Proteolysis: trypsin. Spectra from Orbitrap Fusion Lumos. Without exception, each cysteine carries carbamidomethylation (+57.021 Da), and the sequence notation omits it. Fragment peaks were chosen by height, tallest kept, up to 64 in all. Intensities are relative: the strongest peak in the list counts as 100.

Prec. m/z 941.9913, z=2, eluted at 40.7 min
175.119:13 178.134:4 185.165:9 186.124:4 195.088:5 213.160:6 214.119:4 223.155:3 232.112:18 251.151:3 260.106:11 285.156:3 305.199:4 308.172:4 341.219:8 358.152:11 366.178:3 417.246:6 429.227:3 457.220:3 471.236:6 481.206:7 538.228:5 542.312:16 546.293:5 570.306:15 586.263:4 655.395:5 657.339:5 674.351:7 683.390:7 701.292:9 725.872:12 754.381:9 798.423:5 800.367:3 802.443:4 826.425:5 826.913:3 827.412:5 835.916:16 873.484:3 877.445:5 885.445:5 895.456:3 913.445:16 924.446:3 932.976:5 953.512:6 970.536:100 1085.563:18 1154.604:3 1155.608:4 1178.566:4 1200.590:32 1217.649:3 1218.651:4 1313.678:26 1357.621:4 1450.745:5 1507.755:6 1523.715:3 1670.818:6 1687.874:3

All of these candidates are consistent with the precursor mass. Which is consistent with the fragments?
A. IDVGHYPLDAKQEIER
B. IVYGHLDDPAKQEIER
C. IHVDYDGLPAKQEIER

It's B: IVYGHLDDPAKQEIER.

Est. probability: 0.99
Peak annotations: y8 970.536, y10 1200.590, y11 1313.678, y9 1085.563, a5 542.312, y14^2+ 835.916, b8 913.445, b5 570.306, y1 175.119, y12^2+ 725.872, internal-YGH 358.152, a2 185.165, y13^2+ 754.381, y5 674.351, internal-HLDD 481.206, b6 683.390, y8-NH3 953.512, b2 213.160, internal-YGHL 471.236, y13 1507.755, y3 417.246, y14 1670.818, internal-GH 195.088, y14-H2O^2+ isotope 827.412, y15^2+ 885.445, precursor-H2O^2+ 932.976, y12 1450.745, y11^2+ 657.339, a6 655.395, b7 798.423, y4 546.293, y6 802.443, internal-GHL 308.172, internal-HL-CO 223.155, y14-H2O^2+ 826.913, b8^2+ 457.220, internal-HL 251.151, internal-HLD 366.178, y7 873.484